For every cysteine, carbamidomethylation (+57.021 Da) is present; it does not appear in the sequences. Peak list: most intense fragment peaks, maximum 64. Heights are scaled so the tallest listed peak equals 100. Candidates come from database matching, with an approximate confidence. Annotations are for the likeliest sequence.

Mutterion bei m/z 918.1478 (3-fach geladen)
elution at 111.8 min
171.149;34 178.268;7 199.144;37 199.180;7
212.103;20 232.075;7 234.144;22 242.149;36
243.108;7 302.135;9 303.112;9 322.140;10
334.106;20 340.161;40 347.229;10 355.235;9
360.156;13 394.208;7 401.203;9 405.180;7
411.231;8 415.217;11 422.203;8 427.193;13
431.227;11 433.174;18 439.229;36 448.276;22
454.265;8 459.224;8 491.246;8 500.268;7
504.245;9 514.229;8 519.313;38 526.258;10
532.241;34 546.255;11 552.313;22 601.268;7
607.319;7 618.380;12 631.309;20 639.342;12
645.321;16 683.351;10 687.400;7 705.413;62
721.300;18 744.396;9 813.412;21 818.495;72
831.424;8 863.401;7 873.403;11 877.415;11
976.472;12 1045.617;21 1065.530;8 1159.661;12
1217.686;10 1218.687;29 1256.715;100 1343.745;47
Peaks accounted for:
y2: 234.144
y3: 347.229
y4: 448.276
y5: 519.313
y6: 618.380
y7: 705.413
y8: 818.495
y10: 1045.617
y11: 1159.661
y12: 1256.715
y13: 1343.745
b2: 199.144
b5: 532.241
b6: 631.309
b7: 744.396
b8: 831.424
b10: 1065.530
y7-H2O: 687.400
b5-H2O: 514.229
b8-H2O: 813.412
b9-H2O: 976.472
a2: 171.149
a5: 504.245
int PN: 212.103
int AC: 232.075
int NQ: 243.108
int SDV: 302.135
int AAC: 303.112
int SYA: 322.140
int MSD: 334.106
int PNQ: 340.161
int SDVL: 415.217
int SPNQ: 427.193
int VMSD: 433.174
int PNQV: 439.229
int PNQVI: 552.313
int PNQVIS: 639.342
Ranked matches: {"VVMSDVLSYAACLSPNQVISVATLSK": 0.99}
Mods: only the fixed ones
Intensity explained: 74%
Backbone bonds with an ion: 17 of 25
Measured neutral mass: 2751.422 Da
Order not shown by the fragments: M3-D5, Y9-A10, A11-L13, Q17-V18, S25-K26

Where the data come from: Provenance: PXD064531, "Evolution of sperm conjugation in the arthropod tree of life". Sample details: organism: Cuerna striata; material: spermatostyles (pooled from several males); extract: SDS-PAGE gel slice, in-gel tryptic digest; fraction: gel slice 4. enzyme=trypsin. These spectra were measured on Orbitrap Fusion Lumos.